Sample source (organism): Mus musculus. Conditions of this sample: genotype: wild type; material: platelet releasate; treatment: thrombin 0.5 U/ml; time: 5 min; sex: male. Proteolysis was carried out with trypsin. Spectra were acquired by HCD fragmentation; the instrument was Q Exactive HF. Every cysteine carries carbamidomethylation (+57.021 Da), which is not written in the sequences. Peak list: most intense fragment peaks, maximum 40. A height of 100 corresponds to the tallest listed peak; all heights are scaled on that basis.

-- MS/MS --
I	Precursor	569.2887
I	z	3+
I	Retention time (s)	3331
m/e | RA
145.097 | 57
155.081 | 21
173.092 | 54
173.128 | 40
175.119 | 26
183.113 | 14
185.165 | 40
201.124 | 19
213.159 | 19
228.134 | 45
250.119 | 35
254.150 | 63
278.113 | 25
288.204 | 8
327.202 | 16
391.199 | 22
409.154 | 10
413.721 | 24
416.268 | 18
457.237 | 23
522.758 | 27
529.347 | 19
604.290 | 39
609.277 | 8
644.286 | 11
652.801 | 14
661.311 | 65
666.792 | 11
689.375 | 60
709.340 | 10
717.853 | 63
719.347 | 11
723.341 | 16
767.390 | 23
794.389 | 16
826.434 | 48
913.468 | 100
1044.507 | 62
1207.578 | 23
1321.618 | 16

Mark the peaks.
y1 = 175.119; y2 = 288.204; y4 = 529.347; y5 = 689.375; y6 = 826.434; y6(2+) = 413.721; y7 = 913.468; y7(2+) = 457.237; y8 = 1044.507; y8(2+) = 522.758; y9 = 1207.578; y9(2+) = 604.290; y10 = 1321.618; y10(2+) = 661.311; y11(2+) = 717.853; y12(2+) = 767.390; b2 = 173.092; y10-NH3(2+) = 652.801; y11-NH3(2+) = 709.340; b2-H2O = 155.081; b3-H2O = 254.150; a2 = 145.097; internal-TV-CO = 173.128; internal-TV-H2O = 183.113; internal-VL-CO = 185.165; internal-TV = 201.124; internal-VL = 213.159; internal-LN = 228.134; internal-NY-CO = 250.119; internal-NY = 278.113; internal-VLN = 327.202; internal-LNY = 391.199; internal-NYM = 409.154

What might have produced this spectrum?
  ATVLNYMSHCIQIR (0.99)

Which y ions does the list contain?
y1, y2, y4, y5, y6, y7, y8, y9, y10, y11 and y12.

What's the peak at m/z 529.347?
The ion observed at m/z 529.347 is y4. It represents the last 4 residues (IQIR), charge 1+.

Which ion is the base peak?
m/z 913.468 is identified as y7, representing the last 7 residues (SHCIQIR), charge 1+.

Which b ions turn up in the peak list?
b2.